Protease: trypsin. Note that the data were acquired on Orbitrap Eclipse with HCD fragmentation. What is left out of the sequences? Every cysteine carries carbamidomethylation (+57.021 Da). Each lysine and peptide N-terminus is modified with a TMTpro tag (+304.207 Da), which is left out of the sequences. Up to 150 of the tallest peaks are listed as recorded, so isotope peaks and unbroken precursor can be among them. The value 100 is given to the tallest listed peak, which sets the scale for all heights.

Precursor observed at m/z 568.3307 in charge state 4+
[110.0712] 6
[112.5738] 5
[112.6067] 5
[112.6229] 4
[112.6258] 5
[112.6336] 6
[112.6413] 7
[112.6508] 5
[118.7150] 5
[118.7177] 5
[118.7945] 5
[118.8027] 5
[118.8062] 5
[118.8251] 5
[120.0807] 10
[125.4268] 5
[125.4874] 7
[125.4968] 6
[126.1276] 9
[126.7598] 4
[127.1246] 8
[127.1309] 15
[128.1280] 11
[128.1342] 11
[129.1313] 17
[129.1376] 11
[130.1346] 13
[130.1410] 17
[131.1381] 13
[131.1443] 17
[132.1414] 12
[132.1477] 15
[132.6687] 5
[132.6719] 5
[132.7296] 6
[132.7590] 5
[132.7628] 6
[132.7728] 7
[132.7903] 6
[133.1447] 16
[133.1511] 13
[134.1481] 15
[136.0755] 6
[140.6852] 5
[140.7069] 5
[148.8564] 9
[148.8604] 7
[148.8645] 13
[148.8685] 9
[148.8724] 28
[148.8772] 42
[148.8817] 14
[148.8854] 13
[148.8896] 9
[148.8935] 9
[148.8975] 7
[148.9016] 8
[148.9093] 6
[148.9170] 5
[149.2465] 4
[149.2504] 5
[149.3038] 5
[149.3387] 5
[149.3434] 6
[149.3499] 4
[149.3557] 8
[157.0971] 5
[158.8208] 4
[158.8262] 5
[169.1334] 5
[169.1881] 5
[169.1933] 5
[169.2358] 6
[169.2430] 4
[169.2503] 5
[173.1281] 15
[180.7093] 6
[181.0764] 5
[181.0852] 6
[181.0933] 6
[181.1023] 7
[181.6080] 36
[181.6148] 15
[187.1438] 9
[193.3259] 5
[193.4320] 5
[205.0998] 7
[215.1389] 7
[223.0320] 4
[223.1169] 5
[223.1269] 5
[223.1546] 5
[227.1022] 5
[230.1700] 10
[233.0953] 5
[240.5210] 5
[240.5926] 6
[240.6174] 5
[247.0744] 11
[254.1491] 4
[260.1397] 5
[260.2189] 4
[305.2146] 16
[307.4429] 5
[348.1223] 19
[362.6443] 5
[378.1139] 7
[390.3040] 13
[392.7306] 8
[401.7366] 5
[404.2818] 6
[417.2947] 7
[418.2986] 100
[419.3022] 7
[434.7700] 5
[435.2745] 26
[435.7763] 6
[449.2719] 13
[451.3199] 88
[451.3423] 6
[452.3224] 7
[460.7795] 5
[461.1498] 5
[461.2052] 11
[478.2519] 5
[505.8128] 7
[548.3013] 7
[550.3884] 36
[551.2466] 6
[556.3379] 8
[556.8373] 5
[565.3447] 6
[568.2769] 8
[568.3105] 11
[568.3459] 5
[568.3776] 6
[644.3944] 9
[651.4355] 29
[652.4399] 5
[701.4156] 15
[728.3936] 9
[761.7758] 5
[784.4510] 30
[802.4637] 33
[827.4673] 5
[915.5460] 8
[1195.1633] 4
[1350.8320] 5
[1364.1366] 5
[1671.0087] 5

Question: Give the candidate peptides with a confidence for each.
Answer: IPEGTILTMDMLTVK
Chance of being right: 99%

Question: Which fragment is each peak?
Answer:
126.1276 → reporter
127.1246 → reporter
127.1309 → reporter
128.1280 → reporter
128.1342 → reporter
129.1313 → reporter
129.1376 → reporter
130.1346 → reporter
130.1410 → reporter
131.1381 → reporter
131.1443 → reporter
132.1414 → reporter
132.1477 → reporter
133.1447 → reporter
133.1511 → reporter
134.1481 → reporter
305.2146 → intact tag
348.1223 → int TMD
378.1139 → int MDM
390.3040 → a1
418.2986 → b1
419.3022 → b1 iso1
451.3199 → y1
452.3224 → y1 iso1
461.2052 → int LTMD
550.3884 → y2
644.3944 → b3
651.4355 → y3
652.4399 → y3 iso1
701.4156 → b4
784.4510 → b5-18
802.4637 → b5
915.5460 → b6

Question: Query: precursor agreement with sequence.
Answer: Compared with the calculated m/z (568.3303), the error amounts to +0.6 ppm.

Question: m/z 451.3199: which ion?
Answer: Ion: y1. m/z: 451.3199. Corresponds to the last residue (K), charge 1+.

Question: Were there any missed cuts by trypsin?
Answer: Count: 0.

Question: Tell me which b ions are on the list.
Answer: b1, b3, b4, b5 and b6.